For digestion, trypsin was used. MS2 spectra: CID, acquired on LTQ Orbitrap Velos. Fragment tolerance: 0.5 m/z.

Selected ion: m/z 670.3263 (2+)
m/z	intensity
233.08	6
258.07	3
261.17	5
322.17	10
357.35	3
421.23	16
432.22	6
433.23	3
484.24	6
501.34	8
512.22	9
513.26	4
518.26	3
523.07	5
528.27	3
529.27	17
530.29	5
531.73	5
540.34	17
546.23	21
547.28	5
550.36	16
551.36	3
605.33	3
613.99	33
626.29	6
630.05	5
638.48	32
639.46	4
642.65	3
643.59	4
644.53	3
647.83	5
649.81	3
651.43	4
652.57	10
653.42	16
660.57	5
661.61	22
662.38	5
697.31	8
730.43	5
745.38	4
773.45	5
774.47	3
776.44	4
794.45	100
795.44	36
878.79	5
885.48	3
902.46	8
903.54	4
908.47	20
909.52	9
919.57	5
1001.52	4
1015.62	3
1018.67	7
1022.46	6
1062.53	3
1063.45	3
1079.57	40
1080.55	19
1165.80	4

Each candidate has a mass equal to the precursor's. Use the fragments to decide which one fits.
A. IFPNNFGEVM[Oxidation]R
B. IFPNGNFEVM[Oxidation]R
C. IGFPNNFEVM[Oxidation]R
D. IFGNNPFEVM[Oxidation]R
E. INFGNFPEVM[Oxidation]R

D
b and y ions matched: 10 for A, 13 for B, 12 for C, 18 for D and 11 for E.

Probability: 99%
Fragment ions:
* 261.17 = b2
* 322.17 = y2
* 421.23 = y3
* 432.22 = b4
* 512.22 = y8²⁺
* 518.26 = a5
* 528.27 = b5-H2O
* 529.27 = b5-NH3
* 530.29 = b5-NH3 iso1
* 540.34 = y9²⁺
* 546.23 = b5
* 547.28 = b5 iso1
* 550.36 = y4
* 551.36 = y4 iso1
* 613.99 = y10²⁺
* 626.29 = b6-NH3
* 661.61 = precursor-H2O²⁺
* 697.31 = y5
* 773.45 = b7-NH3
* 774.47 = b7-NH3 iso1
* 776.44 = y6-H2O
* 794.45 = y6
* 795.44 = y6 iso1
* 902.46 = b8-NH3
* 903.54 = b8-NH3 iso1
* 908.47 = y7
* 909.52 = y7 iso1
* 919.57 = b8
* 1001.52 = b9-NH3
* 1018.67 = b9
* 1022.46 = y8
* 1062.53 = y9-NH3
* 1063.45 = y9-NH3 iso1
* 1079.57 = y9
* 1080.55 = y9 iso1